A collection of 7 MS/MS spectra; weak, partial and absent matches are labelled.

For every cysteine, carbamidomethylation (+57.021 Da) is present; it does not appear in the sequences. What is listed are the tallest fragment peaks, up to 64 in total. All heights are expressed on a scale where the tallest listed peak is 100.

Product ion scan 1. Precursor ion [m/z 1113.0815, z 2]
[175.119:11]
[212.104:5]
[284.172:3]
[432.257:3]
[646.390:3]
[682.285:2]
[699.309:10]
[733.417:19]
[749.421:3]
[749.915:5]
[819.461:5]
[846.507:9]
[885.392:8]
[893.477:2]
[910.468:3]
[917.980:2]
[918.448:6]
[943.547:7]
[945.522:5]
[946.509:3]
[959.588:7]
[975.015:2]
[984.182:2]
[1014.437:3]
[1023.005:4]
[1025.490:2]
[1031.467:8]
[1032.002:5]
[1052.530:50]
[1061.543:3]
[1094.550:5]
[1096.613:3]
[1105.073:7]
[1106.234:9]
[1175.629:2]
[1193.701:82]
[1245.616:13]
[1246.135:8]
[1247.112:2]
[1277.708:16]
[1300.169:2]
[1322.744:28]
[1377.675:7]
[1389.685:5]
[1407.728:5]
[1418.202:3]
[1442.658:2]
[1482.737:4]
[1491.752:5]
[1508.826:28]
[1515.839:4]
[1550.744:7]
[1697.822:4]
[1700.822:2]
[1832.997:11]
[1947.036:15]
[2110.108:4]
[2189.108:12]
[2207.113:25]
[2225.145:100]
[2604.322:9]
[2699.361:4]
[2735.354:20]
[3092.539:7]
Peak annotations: {"175.119": "y1", "432.257": "y4", "646.390": "y6", "733.417": "y7", "846.507": "y8", "959.588": "y9", "1193.701": "y11", "1322.744": "y12", "1508.826": "y13", "1832.997": "y16", "945.522": "y17²⁺", "1947.036": "y18", "2110.108": "y19", "1031.467": "b9", "1491.752": "b13", "699.309": "b7-NH3", "885.392": "b8-NH3", "1014.437": "b9-NH3", "212.104": "int GGP"}
Match: NYGGPNLWEPHLISTLSGIR selected as M+1 (99%)

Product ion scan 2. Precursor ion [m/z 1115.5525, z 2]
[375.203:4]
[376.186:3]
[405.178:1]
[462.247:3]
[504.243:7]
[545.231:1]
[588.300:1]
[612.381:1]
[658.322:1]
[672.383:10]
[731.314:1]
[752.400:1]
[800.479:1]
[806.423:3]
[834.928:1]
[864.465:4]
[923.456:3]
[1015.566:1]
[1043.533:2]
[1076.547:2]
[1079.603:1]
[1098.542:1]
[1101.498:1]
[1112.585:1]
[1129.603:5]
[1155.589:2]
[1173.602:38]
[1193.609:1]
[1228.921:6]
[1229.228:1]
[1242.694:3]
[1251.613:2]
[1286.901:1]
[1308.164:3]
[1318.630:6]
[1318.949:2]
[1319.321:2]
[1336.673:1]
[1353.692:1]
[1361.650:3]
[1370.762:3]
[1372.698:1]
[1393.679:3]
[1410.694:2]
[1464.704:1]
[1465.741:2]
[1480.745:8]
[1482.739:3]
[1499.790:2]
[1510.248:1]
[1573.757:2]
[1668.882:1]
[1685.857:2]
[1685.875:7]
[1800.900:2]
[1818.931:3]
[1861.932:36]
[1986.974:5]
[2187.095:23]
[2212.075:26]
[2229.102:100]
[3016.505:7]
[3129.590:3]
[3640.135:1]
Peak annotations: {"462.247": "y3", "672.383": "y5", "800.479": "y6", "1015.566": "y8", "1129.603": "y9", "1242.694": "y10", "1370.762": "y11", "1499.790": "y12", "1685.875": "y13", "1800.900": "y14", "1986.974": "y15", "1043.533": "y16²⁺", "545.231": "b4", "731.314": "b5", "1101.498": "b8", "1112.585": "y9-NH3", "834.928": "y13-NH3²⁺"}
Match: (+43.01)-TVWDWEQLNTNKPIWTR (40%); else another sequence or form (60%)

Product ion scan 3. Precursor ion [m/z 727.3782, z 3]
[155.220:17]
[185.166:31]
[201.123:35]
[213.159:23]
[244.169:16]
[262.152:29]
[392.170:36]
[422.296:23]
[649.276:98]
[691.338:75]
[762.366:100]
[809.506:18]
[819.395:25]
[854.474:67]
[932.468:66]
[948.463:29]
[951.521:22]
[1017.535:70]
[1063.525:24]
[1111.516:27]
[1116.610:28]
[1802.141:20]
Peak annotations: {"392.170": "y3", "691.338": "y5", "819.395": "y6", "932.468": "y7", "1063.525": "y8", "854.474": "b8", "1017.535": "b9", "1116.610": "b10"}
Match: RGDLEILGYVMLQWLCGR selected as M+1 (90%)

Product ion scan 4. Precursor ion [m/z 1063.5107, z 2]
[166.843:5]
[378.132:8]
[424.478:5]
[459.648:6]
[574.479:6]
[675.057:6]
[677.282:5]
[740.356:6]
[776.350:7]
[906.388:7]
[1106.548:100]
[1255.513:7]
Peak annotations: {"1106.548": "y10", "378.132": "b3", "677.282": "b6", "776.350": "b7"}
Match: DDFLGEVEIPSLGSYPTER selected as M+2 (60%); else another sequence or form (40%)

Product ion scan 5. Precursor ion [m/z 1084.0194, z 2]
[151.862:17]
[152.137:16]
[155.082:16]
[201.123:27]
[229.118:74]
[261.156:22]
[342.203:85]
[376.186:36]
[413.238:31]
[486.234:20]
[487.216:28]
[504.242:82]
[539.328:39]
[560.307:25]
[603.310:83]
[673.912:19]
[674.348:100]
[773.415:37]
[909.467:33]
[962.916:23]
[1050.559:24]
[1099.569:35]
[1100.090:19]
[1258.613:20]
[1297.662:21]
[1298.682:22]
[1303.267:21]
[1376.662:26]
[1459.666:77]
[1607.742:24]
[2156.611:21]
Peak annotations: {"261.156": "y2", "376.186": "y3", "504.242": "y4", "603.310": "y5", "674.348": "y6", "773.415": "y7", "1258.613": "y12", "1607.742": "y15", "229.118": "b2", "342.203": "b3", "413.238": "b4", "560.307": "b5", "486.234": "y4-H2O", "487.216": "y4-NH3", "201.123": "a2"}
Match: DLLAFFSN(+0.98)GGNQEVAVQDNK (85%); else another sequence or form (15%)

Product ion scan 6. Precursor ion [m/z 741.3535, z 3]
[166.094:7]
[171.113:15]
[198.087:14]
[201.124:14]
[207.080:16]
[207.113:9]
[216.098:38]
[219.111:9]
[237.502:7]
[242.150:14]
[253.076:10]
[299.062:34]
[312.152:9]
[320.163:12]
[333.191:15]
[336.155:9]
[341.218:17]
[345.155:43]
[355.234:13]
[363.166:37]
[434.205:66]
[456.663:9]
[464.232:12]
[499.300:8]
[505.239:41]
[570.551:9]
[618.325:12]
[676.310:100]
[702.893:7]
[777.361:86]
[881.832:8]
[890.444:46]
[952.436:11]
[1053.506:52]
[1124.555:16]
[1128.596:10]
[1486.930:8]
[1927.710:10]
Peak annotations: {"333.191": "y2", "464.232": "y3", "676.310": "y5", "777.361": "y6", "890.444": "y7", "1053.506": "y8", "1124.555": "y9", "216.098": "b2", "363.166": "b3", "434.205": "b4", "505.239": "b5", "618.325": "b6", "198.087": "b2-H2O", "345.155": "b3-H2O", "201.124": "int IS", "219.111": "int FA", "320.163": "int TFA", "336.155": "int TYA"}
Match: (+43.01)-ATFAAISETYAYLTPDMWK (90%)

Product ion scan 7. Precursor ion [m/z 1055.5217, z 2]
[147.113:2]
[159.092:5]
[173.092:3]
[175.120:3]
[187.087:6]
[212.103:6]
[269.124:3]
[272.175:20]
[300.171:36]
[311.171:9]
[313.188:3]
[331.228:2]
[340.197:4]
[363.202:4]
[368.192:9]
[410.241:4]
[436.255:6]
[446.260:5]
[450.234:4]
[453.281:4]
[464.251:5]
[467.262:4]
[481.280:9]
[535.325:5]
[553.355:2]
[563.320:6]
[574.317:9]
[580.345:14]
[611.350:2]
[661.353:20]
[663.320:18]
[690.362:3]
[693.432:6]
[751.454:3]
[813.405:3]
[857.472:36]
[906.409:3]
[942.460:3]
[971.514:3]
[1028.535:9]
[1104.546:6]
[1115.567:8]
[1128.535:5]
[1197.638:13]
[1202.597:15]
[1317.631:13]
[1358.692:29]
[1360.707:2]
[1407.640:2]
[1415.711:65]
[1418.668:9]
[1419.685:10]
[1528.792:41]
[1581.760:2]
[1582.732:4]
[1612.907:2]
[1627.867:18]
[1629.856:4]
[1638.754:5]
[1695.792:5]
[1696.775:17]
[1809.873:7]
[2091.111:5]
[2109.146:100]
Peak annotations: {"147.113": "y1", "331.228": "y3", "446.260": "y4", "574.317": "y6", "661.353": "y7", "857.472": "y9", "971.514": "y10", "1028.535": "y11", "1115.567": "y12", "1202.597": "y13", "1317.631": "y14", "1418.668": "y15", "1638.754": "y17", "1695.792": "y18", "300.171": "b2", "690.362": "b6", "272.175": "a2", "269.124": "int GNP", "311.171": "int NPV", "368.192": "int GNPV", "159.092": "Imm-W"}
Match: LWLGGYTDSSGNPVSGADALK selected as M+2 (99%)

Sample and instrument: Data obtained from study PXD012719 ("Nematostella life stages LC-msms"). Source organism: Nematostella vectensis. enzyme=trypsin. Instrument | Q Exactive. Where isotope peaks gave a fragment's charge, it was converted to its singly charged m/z.